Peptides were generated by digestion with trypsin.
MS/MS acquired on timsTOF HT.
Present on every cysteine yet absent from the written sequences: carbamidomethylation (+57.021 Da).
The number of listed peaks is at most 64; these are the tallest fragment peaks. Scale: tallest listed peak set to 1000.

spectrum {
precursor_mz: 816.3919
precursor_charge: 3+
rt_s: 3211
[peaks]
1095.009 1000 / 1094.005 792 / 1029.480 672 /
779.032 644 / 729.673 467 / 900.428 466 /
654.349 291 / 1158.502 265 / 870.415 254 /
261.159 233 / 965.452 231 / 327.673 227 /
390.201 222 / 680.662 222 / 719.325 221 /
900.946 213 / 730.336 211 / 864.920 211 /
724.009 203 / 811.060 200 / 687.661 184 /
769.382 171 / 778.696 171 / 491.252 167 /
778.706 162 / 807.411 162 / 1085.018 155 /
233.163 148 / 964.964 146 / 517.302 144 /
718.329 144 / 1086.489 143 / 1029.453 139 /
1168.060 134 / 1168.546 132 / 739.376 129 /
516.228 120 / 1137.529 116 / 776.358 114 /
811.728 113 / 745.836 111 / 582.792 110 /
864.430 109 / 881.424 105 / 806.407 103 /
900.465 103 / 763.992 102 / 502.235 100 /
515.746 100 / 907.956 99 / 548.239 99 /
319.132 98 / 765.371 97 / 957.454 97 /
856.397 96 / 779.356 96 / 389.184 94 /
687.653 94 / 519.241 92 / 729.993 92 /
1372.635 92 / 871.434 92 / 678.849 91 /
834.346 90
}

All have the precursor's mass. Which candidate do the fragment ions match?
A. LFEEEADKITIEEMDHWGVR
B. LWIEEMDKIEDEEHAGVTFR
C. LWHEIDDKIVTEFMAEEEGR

A: LFEEEADKITIEEMDHWGVR.

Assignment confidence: very high
Identified fragments:
mz,ion
233.16,a2
261.16,b2
327.67,y5(2+)
390.20,b3
491.25,a4
519.24,b4
654.35,y5
719.33,b6
729.67,y18(3+)
765.37,b13-H2O(2+)
769.38,y6
778.70,y19(3+)
807.41,y13(2+)
834.35,b7
856.40,y14-NH3(2+)
864.92,y14(2+)
900.43,y7
964.96,y16(2+)
1029.45,y8
1029.48,y17(2+)
1085.02,y18-H2O(2+)
1094.01,y18(2+)
1158.50,y9
1372.64,y11